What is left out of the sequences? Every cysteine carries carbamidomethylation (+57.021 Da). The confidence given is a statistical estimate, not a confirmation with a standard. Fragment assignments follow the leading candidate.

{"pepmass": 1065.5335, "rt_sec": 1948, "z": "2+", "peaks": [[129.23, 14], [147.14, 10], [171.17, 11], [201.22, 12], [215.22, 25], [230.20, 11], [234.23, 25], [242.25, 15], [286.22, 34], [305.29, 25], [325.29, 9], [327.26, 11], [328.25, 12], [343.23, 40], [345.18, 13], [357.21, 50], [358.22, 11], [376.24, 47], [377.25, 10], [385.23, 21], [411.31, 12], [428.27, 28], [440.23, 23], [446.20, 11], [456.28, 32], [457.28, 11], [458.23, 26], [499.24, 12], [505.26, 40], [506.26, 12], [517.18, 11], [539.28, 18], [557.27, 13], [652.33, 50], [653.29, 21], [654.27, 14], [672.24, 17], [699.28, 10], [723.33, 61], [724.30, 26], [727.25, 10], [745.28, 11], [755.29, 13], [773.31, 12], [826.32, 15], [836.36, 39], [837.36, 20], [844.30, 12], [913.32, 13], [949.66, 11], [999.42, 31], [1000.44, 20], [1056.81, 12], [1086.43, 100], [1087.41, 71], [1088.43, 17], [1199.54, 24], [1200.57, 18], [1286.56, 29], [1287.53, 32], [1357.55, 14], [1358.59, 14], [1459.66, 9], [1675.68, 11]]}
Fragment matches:
  147.14 y1 +K
  234.23 y2 +S
  305.29 y3 +A
  376.24 y4 +A
  505.26 y5 +E
  652.33 y6 +F
  723.33 y7 +A
  836.36 y8 +L
  999.42 y9 +Y
  1086.43 y10 +S
  1199.54 y11 +I
  1286.56 y12 +S
  1357.55 y13 +A
  215.22 b2 +VD
  328.25 b3 +I
  385.23 b4 +G
  456.28 b5 +A
  557.27 b6 +T
  672.24 b7 +D
  773.31 b8 +T
  844.30 b9 +A
  129.23 y1-18
  949.66 y19-18(2+)
  539.28 b6-18
  755.29 b8-18
  826.32 b9-18
  913.32 b10-18
  357.21 a4
  428.27 a5
  745.28 a8
  1056.81 prec-18(2+)
  377.25 y4 13C
  457.28 b5 13C
  506.26 y5 13C
  653.29 y6 13C
  724.30 y7 13C
  837.36 y8 13C
  1000.44 y9 13C
  1087.41 y10 13C
  1200.57 y11 13C
  1358.59 y13 13C
Call: VDIGATDTASISYLAFEAASK
Match confidence: high
Could also be: none close
PTMs: none | Precursor mass error: -0.2 ppm | Matched intensity: 74% | Cleavages seen: 19 of 20 | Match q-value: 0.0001 | Protein match: Exosome complex component RRP40 (Rrp40, Q8IPX7) | Position in protein: 86-106 | Species: Drosophila melanogaster | Measured neutral mass: 2129.052 Da | Order taken from the database: V1-D2

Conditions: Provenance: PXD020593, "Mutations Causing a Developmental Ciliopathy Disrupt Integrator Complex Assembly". Species in the dataset: Drosophila melanogaster and Homo sapiens. The peptides result from digestion with trypsin. The instrument in this experiment was Orbitrap Fusion. The fragment scans are low resolution (about ±0.5 m/z).